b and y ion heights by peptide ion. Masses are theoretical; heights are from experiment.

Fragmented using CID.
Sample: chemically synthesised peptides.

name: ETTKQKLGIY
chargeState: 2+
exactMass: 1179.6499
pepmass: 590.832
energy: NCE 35
x: [182.081, 231.098, 294.653, 295.165, 297.186, 332.145, 352.187, 358.701, 415.243, 425.263, 443.753, 460.240, 465.271, 475.787, 500.295, 526.311, 593.366, 716.394, 721.424, 829.478, 849.519, 886.499, 950.567, 999.583]
y: [21, 6, 3, 20, 27, 3, 13, 4, 3, 27, 7, 26, 47, 100, 76, 46, 1, 16, 76, 29, 26, 13, 23, 16]
assignment: ["y1", "b2", "b5++", "y2", "y5++", "b3", "y3", "b6++", "b7++", "y7++", "b8++", "b4", "y4", "y8++", "b9++", "y9++", "y5", "b6", "y6", "b7", "y7", "b8", "y8", "b9"]

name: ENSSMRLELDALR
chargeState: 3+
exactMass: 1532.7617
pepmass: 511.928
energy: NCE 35
x: [175.119, 237.637, 244.093, 288.203, 294.179, 353.153, 358.701, 359.240, 409.695, 415.243, 474.267, 493.293, 530.758, 558.813, 587.351, 588.272, 602.329, 623.790, 645.845, 680.332, 702.867, 705.298, 716.394, 829.478]
y: [3, 3, 10, 11, 29, 2, 3, 22, 3, 6, 71, 100, 14, 23, 88, 31, 17, 4, 48, 2, 7, 1, 19, 6]
assignment: ["y1", "y4++", "b2", "y2", "y5++", "b6++", "y6++", "y3", "b7++", "y7++", "y4", "y8++", "b9++", "y9++", "y5", "b10++", "y10++", "b11++", "y11++", "b12++", "y12++", "b6", "y6", "y7"]

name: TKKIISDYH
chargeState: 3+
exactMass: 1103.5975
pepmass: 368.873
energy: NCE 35
x: [156.077, 230.150, 236.168, 261.103, 292.710, 317.645, 319.140, 336.226, 358.245, 374.187, 393.740, 434.167, 438.235, 471.329, 475.271, 502.282, 521.199, 584.413, 634.283, 747.367]
y: [22, 11, 5, 13, 40, 13, 75, 5, 7, 1, 78, 14, 32, 18, 12, 30, 100, 4, 12, 5]
assignment: ["y1", "b2", "b4++", "y4++", "b5++", "y5++", "y2", "b6++", "b3", "y6++", "b7++", "y3", "y7++", "b4", "b8++", "y8++", "y4", "b5", "y5", "y6"]

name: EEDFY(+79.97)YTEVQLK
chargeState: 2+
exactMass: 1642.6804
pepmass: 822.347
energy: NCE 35
x: [259.092, 260.197, 374.119, 388.255, 487.324, 521.188, 616.366, 635.791, 693.305, 717.414, 757.826, 764.217, 880.477, 927.281, 1028.328, 1123.507, 1157.371, 1256.439, 1270.576, 1384.498, 1385.602, 1497.582]
y: [1, 3, 3, 18, 37, 3, 31, 37, 17, 52, 3, 13, 100, 5, 5, 77, 7, 8, 12, 3, 15, 3]
assignment: ["b2", "y2", "b3", "y3", "y4", "b4", "y5", "y9++", "y10++", "y6", "y11++", "b5", "y7", "b6", "b7", "y8", "b8", "b9", "y9", "b10", "y10", "b11"]

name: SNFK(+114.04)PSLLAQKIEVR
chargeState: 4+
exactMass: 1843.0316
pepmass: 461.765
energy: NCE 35
x: [202.082, 258.661, 274.187, 281.840, 296.148, 319.534, 344.674, 349.151, 357.229, 386.737, 388.190, 403.230, 418.591, 422.256, 443.582, 444.732, 478.798, 499.303, 501.274, 516.314, 535.340, 536.793, 548.326, 578.856, 586.340, 591.289, 600.822, 627.382, 644.409, 664.870, 888.457]
y: [8, 1, 3, 4, 37, 9, 2, 6, 2, 3, 2, 2, 59, 34, 4, 7, 25, 10, 4, 1, 5, 1, 45, 9, 2, 12, 5, 100, 6, 1, 2]
assignment: ["b2", "y4++", "y2", "y7+++", "b4++", "y8+++", "b5++", "b3", "y9+++", "y6++", "b6++", "y3", "y11+++", "y7++", "b11+++", "b7++", "y8++", "y12+++", "b8++", "y4", "y9++", "b9++", "y13+++", "y10++", "y14+++", "b4", "b10++", "y11++", "y5", "b11++", "b7"]

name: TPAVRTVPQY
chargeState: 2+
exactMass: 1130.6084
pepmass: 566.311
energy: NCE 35
x: [182.081, 199.108, 270.145, 310.140, 369.213, 407.193, 411.745, 467.261, 475.775, 506.261, 515.788, 525.314, 626.362, 725.430, 763.410, 822.483, 862.478, 933.515, 950.542]
y: [2, 2, 2, 2, 2, 74, 3, 12, 44, 2, 8, 3, 2, 100, 6, 2, 3, 5, 5]
assignment: ["y1", "b2", "b3", "y2", "b4", "y3", "b8++", "y8++", "b9++", "y4", "y9++", "b5", "b6", "b7", "y6", "b8", "y7", "y8", "b9"]

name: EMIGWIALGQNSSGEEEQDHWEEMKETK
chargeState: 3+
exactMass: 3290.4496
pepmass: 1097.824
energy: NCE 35
x: [609.285, 617.275, 636.339, 666.798, 730.359, 765.381, 795.349, 801.396, 859.870, 894.424, 914.480, 924.391, 952.902, 971.502, 996.418, 1039.934, 1080.503, 1160.985, 1189.495, 1199.524, 1213.603, 1217.562, 1246.037, 1264.045, 1281.556, 1332.589, 1338.098, 1431.138, 1459.649, 1460.647, 1516.191, 1522.656, 1573.732]
y: [3, 4, 2, 1, 5, 3, 2, 7, 2, 3, 5, 1, 4, 2, 3, 11, 7, 3, 100, 1, 1, 8, 47, 2, 99, 2, 62, 10, 28, 16, 7, 2, 2]
assignment: ["y9++", "b5", "y5", "y10++", "b6", "y6", "y12++", "b7", "y13++", "y7", "b8", "y14++", "y15++", "b9", "y16++", "y17++", "y8", "y19++", "y20++", "b21++", "b11", "y9", "y21++", "b22++", "y22++", "y10", "y23++", "y24++", "y25++", "y11", "y26++", "b26++", "b15"]

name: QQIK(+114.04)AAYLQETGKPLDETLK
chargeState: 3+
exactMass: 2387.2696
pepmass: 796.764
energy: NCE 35
x: [260.197, 361.245, 370.208, 408.229, 472.277, 490.287, 500.787, 551.311, 605.314, 612.346, 615.832, 679.862, 683.383, 718.398, 723.373, 736.404, 754.421, 787.420, 815.451, 817.935, 835.947, 853.454, 888.973, 892.489, 917.484, 943.546, 950.002, 1000.567, 1010.042, 1014.523, 1030.568, 1065.047, 1066.583, 1101.615, 1121.589, 1130.613, 1230.658, 1287.669, 1358.716]
y: [2, 5, 2, 2, 7, 28, 2, 9, 3, 3, 10, 9, 2, 2, 1, 34, 4, 5, 36, 29, 1, 49, 100, 1, 1, 4, 2, 10, 20, 3, 1, 2, 24, 8, 4, 6, 4, 3, 2]
assignment: ["y2", "y3", "b3", "y7++", "y8++", "y4", "y9++", "y10++", "y5", "b4", "y11++", "y12++", "b5", "y6", "b12++", "y13++", "b6", "b13++", "y7", "y14++", "b14++", "y15++", "y16++", "b15++", "b7", "y8", "b16++", "y9", "y17++", "b17++", "b8", "b18++", "y18++", "y10", "b19++", "y19++", "y11", "b10", "y12"]

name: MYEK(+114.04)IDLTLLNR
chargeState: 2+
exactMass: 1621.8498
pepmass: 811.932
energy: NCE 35
x: [289.162, 295.111, 365.235, 402.246, 422.748, 424.154, 447.705, 479.290, 504.247, 515.330, 554.771, 600.359, 611.313, 616.378, 664.880, 666.292, 667.855, 724.876, 729.462, 746.412, 779.376, 844.489, 894.403, 957.573, 1007.487, 1108.534, 1199.711, 1221.618, 1328.753, 1334.702, 1448.745]
y: [11, 3, 1, 22, 2, 12, 4, 1, 1, 33, 5, 9, 2, 46, 37, 33, 15, 6, 36, 17, 73, 100, 23, 72, 21, 24, 20, 15, 7, 15, 9]
assignment: ["y2", "b2", "y6++", "y3", "y7++", "b3", "b6++", "y8++", "b7++", "y4", "b8++", "y9++", "b9++", "y5", "y10++", "b4", "b10++", "b11++", "y6", "y11++", "b5", "y7", "b6", "y8", "b7", "b8", "y9", "b9", "y10", "b10", "b11"]

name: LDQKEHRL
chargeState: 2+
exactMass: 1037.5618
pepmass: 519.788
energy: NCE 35
x: [229.118, 288.203, 341.703, 357.177, 405.733, 425.262, 454.241, 463.246, 485.272, 554.305, 614.314, 682.399, 751.373, 810.458]
y: [4, 12, 2, 8, 71, 53, 41, 100, 4, 43, 16, 24, 6, 4]
assignment: ["b2", "y2", "y5++", "b3", "y6++", "y3", "b7++", "y7++", "b4", "y4", "b5", "y5", "b6", "y6"]

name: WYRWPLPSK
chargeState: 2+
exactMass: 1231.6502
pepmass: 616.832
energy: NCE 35
x: [234.145, 331.198, 350.150, 395.195, 442.261, 444.282, 451.737, 500.264, 506.251, 523.793, 541.334, 543.780, 692.330, 727.414, 789.383, 883.515, 902.467, 1046.578, 1086.552]
y: [4, 37, 2, 2, 2, 3, 2, 6, 6, 3, 7, 4, 8, 5, 3, 10, 100, 3, 10]
assignment: ["y2", "y3", "b2", "b5++", "y7++", "y4", "b6++", "b7++", "b3", "y8++", "y5", "b8++", "b4", "y6", "b5", "y7", "b6", "y8", "b8"]